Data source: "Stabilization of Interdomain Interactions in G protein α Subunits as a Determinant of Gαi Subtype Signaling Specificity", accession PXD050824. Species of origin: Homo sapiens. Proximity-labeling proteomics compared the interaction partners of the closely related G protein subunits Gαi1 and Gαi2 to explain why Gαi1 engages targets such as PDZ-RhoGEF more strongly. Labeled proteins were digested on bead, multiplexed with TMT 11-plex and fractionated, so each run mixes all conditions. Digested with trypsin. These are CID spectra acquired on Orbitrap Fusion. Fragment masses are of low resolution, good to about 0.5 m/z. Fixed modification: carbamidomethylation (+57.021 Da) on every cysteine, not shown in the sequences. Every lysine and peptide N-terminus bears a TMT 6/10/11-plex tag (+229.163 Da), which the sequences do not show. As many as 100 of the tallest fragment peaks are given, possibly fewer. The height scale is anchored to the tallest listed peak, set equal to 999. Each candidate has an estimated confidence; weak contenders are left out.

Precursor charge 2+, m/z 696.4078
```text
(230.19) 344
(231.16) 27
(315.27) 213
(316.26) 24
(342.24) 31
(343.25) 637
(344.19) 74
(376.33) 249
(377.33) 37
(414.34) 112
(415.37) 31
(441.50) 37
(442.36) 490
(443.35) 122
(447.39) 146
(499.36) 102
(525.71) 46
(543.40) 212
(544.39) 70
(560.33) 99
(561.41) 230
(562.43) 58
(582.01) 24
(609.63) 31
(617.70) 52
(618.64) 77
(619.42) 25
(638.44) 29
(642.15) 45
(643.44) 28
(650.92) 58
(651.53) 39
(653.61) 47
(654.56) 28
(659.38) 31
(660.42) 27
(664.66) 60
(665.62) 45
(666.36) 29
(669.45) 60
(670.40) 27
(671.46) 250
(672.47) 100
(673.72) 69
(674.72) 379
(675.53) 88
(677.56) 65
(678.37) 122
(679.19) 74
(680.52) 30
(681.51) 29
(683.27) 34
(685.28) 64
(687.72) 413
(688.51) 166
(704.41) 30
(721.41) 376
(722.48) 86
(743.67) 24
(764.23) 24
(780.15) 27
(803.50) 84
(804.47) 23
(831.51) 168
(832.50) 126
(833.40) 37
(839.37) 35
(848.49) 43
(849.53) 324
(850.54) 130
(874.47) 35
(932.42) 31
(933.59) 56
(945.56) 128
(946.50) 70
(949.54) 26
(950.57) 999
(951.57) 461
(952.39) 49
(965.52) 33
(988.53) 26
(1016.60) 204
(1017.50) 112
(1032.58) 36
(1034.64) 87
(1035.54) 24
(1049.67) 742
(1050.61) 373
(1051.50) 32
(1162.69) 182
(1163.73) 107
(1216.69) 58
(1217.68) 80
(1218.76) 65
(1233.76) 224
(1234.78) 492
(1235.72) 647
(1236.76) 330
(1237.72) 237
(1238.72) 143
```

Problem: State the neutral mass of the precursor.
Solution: 1390.801 Da, i.e. (m/z − 1.00728) × 2.

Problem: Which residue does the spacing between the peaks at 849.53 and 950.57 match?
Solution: They sit 101.04 apart, and that matches threonine (T) (residue mass 101.05).

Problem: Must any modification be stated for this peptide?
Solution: No, nothing to report.

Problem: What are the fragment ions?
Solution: a1 at 315.27, b1 at 343.25, y1 at 376.33, y1 isotope at 377.33, a2 at 414.34, b2 at 442.36, b2 isotope at 443.35, y2 at 447.39, b3 at 543.40, y3 at 561.41, y3 isotope at 562.43, a4 at 643.44, b4 at 671.46, b4 isotope at 672.47, precursor-18(2+) at 687.72, y4-17 at 704.41, y4 at 721.41, y4 isotope at 722.48, a5 at 803.50, b5 at 831.51, y5 at 849.53, y5 isotope at 850.54, y6-17 at 933.59, b6 at 945.56, b6 isotope at 946.50, y6 at 950.57, y6 isotope at 951.57, b7 at 1016.60, b7 isotope at 1017.50, y7-17 at 1032.58, y7 at 1049.67, y7 isotope at 1050.61

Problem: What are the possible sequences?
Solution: LVTQCNAK
Estimated confidence: 0.99

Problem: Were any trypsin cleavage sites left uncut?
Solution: No missed sites.